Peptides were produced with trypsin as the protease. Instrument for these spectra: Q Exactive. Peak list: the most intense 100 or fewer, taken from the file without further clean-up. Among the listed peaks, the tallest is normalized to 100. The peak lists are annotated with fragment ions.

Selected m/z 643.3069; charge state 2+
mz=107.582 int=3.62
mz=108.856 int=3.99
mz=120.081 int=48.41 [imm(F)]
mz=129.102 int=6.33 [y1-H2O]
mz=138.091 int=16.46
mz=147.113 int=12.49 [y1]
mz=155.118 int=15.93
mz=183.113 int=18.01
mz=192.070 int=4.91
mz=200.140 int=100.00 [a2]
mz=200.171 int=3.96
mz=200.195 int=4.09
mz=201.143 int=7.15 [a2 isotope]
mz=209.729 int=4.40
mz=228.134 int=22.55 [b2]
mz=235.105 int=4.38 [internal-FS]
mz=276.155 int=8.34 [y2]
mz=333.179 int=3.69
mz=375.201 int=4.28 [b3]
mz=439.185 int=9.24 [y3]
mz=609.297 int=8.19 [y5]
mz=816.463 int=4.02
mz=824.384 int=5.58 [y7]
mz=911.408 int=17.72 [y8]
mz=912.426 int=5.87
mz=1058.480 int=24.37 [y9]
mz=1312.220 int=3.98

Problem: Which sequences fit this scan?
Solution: NLFSSQGIM(+31.99)EK
P(correct): 90%
Other contenders: n/a